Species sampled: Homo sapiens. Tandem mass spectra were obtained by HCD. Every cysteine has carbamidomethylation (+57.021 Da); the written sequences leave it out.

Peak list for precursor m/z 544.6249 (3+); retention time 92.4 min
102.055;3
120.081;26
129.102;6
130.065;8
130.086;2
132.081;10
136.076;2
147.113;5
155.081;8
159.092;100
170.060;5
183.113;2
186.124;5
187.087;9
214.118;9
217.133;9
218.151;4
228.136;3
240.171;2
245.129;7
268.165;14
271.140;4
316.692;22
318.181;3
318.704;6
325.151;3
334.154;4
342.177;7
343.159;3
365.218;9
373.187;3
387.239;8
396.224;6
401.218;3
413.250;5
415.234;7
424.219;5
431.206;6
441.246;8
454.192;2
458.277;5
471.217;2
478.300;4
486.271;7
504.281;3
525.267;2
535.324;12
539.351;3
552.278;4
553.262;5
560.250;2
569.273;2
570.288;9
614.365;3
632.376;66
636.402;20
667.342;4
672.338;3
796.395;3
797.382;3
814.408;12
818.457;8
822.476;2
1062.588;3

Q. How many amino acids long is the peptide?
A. Peptide length = 15 residues.

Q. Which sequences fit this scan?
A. AGVNVEPFWPGLFAK, 99%

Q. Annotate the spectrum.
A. imm E (102.055); imm F (120.081); y1-H2O (129.102); y1-NH3 (130.086); y1 (147.113); int. PG (155.081); imm W (159.092); y3++ (183.113); int. VN-CO (186.124); int. VN (214.118); int. PF-CO (217.133); y2 (218.151); b3 (228.136); int. PF (245.129); y5++ (268.165); int. GVN (271.140); y6++ (316.692); int. GLF (318.181); b4-NH3 (325.151); int. FW (334.154); b4 (342.177); int. NVE (343.159); y3 (365.218); y7-NH3++ (401.218); a5 (413.250); int. PGLF (415.234); b5-NH3 (424.219); int. PFW (431.206); b5 (441.246); y4 (478.300); int. PGLFA (486.271); y5 (535.324); b6-H2O (552.278); b6-NH3 (553.262); int. EPFW (560.250); b6 (570.288); y6 (632.376); b7 (667.342); b8-H2O (796.395); b8-NH3 (797.382); b8 (814.408); y7 (818.457)